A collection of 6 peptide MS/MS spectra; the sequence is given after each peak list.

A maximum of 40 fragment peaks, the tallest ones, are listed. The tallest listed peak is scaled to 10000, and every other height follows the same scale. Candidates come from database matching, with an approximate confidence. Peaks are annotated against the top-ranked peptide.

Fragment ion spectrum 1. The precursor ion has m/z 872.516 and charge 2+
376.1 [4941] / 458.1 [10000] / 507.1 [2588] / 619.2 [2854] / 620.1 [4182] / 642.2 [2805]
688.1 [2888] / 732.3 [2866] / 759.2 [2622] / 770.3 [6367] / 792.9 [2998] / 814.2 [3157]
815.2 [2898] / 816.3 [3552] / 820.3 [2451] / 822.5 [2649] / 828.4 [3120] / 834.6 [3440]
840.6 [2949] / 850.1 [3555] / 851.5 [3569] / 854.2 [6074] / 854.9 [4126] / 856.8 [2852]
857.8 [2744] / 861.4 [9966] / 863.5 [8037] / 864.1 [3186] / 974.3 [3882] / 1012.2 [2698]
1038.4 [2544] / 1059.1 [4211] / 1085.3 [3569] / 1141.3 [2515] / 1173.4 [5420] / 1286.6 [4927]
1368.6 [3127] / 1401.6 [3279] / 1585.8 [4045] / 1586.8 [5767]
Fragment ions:
458.1  b2
861.4  y5
863.5  precursor-H2O²⁺
770.3  b5
1173.4  y8
376.1  y1
1286.6  y9
974.3  y6
1401.6  y10
1368.6  b10
732.3  y4
642.2  b4
1141.3  b8
Possible peptides:
#1 (tmt)-LDIAQLEENLK(tmt): almost certain

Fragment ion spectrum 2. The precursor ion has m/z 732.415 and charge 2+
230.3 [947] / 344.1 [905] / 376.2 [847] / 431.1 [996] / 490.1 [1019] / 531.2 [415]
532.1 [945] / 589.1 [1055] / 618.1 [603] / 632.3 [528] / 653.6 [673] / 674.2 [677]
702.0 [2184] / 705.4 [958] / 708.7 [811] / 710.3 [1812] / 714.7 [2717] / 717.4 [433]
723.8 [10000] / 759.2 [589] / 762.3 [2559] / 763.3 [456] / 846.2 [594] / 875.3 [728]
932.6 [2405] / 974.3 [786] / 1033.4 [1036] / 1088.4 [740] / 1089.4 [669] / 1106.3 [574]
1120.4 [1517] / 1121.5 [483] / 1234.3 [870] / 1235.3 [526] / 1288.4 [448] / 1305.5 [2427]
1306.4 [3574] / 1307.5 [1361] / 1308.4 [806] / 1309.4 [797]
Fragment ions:
762.3  y5
1120.4  y9
589.1  b4
1033.4  y8
490.1  y2
431.1  b2
705.4  y4
532.1  b3
344.1  b1
376.2  y1
974.3  b8
1088.4  b9
875.3  y6
674.2  a5
618.1  y3
846.2  b7
759.2  b6
1121.5  y9 13C
763.3  y5 13C
Possible peptides:
#1 (tmt)-NSTGLGSQNK(tmt): almost certain

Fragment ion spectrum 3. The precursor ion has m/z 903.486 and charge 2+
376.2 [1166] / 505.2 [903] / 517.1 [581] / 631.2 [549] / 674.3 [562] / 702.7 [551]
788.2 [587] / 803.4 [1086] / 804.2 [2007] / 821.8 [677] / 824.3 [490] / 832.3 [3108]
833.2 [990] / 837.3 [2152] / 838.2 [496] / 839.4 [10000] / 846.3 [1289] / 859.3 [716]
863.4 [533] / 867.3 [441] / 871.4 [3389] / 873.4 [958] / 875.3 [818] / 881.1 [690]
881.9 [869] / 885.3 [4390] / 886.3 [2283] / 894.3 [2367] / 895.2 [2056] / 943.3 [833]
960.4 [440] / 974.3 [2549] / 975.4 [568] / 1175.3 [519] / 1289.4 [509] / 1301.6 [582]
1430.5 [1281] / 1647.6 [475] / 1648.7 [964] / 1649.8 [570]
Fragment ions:
832.3  y5
974.3  b7
894.3  precursor-H2O²⁺
846.3  b6
1430.5  b11
376.2  y1
833.2  y5 13C
505.2  y2
943.3  y6-NH3
1301.6  b10
517.1  b3
975.4  b7 13C
631.2  b4
1175.3  y8
1289.4  y9
960.4  y6
Possible peptides:
#1 (tmt)-SSLNSQQPTEEK(tmt): almost certain

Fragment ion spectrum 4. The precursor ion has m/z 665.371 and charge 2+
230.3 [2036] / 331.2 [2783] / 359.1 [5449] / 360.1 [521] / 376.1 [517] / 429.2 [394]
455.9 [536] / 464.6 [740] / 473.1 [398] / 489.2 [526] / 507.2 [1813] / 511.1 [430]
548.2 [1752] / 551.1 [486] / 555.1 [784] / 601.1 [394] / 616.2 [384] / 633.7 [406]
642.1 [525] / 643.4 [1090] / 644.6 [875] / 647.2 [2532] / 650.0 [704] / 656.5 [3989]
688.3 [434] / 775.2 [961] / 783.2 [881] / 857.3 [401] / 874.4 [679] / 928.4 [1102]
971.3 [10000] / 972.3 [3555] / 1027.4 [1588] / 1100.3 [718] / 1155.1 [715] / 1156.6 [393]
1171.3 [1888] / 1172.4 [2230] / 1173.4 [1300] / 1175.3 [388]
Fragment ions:
971.3  y9
359.1  b1
656.5  precursor-H2O²⁺
972.3  y9 13C
331.2  a1
1027.4  b8
928.4  b7
775.2  y7
555.1  b3
874.4  y8
642.1  b4
360.1  b1 13C
688.3  y6
473.1  y4
Possible peptides:
#1 (tmt)-EPVSTNAVQR: almost certain

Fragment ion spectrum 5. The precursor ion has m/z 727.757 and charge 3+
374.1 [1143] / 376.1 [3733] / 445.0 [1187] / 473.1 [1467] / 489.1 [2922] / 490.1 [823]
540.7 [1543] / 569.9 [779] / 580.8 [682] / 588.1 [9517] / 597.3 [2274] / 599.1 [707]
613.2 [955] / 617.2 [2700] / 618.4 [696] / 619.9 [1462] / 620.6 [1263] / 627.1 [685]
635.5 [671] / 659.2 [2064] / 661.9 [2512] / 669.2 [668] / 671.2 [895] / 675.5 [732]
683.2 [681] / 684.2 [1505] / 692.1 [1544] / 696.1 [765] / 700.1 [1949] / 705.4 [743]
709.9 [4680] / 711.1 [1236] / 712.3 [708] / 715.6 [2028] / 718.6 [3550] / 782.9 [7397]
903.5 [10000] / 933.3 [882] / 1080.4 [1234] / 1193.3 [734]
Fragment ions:
903.5  b13²⁺
588.1  b8-H2O²⁺
782.9  b11²⁺
376.1  y1
489.1  y2
617.2  y3
661.9  b9²⁺
597.3  b8²⁺
540.7  b7²⁺
1080.4  b7
933.3  b6
490.1  y2 13C
1193.3  b8
599.1  y3-H2O
618.4  y3 13C
Possible peptides:
#1 (tmt)-FVETNLFLEEIQIK(tmt): highly likely

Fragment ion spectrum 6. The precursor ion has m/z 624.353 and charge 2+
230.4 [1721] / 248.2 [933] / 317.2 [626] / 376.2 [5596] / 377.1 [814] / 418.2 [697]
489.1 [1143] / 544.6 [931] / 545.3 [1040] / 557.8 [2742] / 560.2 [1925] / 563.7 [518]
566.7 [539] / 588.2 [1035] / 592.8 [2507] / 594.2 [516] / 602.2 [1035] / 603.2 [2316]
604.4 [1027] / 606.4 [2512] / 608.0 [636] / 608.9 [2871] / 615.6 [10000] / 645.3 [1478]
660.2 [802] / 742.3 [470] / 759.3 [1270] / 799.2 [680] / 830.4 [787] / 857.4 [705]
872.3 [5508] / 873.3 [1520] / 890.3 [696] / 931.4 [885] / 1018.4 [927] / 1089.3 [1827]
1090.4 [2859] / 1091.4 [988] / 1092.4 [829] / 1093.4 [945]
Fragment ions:
615.6  precursor-H2O²⁺
376.2  y1
872.3  b7
603.2  b4
873.3  b7 13C
645.3  y4
759.3  y5
489.1  b3
588.2  y3
931.4  y7
377.1  y1 13C
660.2  b5
830.4  y6
418.2  b2
317.2  b1
742.3  y5-NH3
Possible peptides:
#1 (tmt)-STANGPDK(tmt): almost certain

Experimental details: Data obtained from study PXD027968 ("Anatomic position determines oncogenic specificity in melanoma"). Derived from Homo sapiens. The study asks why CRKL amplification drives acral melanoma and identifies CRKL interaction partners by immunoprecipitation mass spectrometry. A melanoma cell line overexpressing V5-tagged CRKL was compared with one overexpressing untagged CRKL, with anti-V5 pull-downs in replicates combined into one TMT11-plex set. Sample details: strain: WM3918; material: melanoma cells; genotype: CRKL overexpression; extract: anti-V5 immunoprecipitation; multiplexed groups: V5-tagged CRKL bait (6 replicates) and untagged CRKL control (5 replicates). Proteolysis: trypsin. Peptides were fragmented with CID and the spectra were recorded on Orbitrap Fusion Lumos. Low-resolution MS/MS; allow 0.5 m/z on fragment masses.